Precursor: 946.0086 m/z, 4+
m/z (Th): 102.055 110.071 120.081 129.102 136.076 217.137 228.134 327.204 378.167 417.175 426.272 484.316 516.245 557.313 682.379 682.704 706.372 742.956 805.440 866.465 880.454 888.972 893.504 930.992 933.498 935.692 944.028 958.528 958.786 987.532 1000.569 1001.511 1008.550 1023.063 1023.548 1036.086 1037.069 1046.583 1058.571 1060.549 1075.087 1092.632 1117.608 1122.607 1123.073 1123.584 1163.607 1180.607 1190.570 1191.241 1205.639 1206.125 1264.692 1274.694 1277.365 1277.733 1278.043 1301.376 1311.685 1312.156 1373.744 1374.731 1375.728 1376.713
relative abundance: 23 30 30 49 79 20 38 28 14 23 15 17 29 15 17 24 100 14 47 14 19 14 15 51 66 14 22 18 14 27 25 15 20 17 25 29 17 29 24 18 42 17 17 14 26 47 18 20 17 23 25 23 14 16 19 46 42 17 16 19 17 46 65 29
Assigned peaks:
706.372 y6
805.440 y7
933.498 y8
1046.583 y9
1274.694 y11
1373.744 y12
1001.511 y27^3
484.316 b4
866.465 b16^2
930.992 b17^2
987.532 b18^2
1023.063 b19^2
682.379 b19^3
1058.571 b20^2
1123.073 b21^2
1311.685 b24^2
1180.607 y21-18^2
102.055 a1
378.167 internal-YVD
110.071 imm(H)
120.081 imm(F)
136.076 imm(Y)
1123.584 b21^2 M+1
Call: ELKLPVVTDVHTAQEAEIAAEYVDLLQVPAFLCR
Confidence: 90%
Source protein: 3-deoxy-8-phosphooctulonate synthase (Amuc_0676, B2UPX8) | Protein positions: 83-116 | Taxon: Akkermansia muciniphila | Neutral mass: 3780.005 Da | Order not fixed by the main ion series: E1-L4, P5-V7, T8-A16, P29-R34

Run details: Sample species: Akkermansia muciniphila ATCC BAA-835. Recorded for this sample: strain: MucT (ATCC BAA-835); material: cells; medium: basal medium; treatment: vehicle control; time: 21 h. Digestion protease: trypsin. Note that the data were acquired on Orbitrap Exploris 480 with HCD fragmentation.